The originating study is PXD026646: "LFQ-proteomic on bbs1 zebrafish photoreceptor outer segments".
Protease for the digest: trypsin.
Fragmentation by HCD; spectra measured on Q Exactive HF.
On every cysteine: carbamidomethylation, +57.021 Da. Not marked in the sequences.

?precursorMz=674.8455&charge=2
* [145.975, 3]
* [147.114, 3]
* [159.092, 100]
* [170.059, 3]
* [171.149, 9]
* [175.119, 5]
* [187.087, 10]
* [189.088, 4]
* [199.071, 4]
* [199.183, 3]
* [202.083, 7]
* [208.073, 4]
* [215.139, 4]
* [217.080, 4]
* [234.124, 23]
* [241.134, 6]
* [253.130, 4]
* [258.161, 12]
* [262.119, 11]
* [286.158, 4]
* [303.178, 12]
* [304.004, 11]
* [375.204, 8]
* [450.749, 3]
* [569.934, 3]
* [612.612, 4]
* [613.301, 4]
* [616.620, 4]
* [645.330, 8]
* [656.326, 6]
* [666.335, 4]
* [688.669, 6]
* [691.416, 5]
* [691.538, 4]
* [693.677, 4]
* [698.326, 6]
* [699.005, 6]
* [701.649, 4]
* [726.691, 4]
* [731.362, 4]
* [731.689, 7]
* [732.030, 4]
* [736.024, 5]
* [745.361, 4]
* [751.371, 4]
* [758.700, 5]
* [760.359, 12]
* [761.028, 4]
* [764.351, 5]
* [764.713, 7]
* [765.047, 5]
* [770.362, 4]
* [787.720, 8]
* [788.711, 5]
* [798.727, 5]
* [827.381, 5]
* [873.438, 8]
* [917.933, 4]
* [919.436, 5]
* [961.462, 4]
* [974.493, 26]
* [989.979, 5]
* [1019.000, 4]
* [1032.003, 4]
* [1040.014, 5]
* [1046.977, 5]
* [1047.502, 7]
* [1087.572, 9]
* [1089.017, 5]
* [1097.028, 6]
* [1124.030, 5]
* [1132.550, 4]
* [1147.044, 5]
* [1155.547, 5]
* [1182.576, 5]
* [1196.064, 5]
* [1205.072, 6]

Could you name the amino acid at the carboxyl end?
Arginine [R].

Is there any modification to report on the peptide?
The answer is no.

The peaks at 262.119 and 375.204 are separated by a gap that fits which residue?
The step is 113.085; leucine or isoleucine (L/I) has residue mass 113.084 and matches it.

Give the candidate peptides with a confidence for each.
NFITLDNLDQR [high]

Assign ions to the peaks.
175.119 y1; 303.178 y2; 645.330 y5; 760.359 y6; 873.438 y7; 974.493 y8; 1087.572 y9; 262.119 b2; 375.204 b3; 234.124 a2; 666.335 parent-NH3++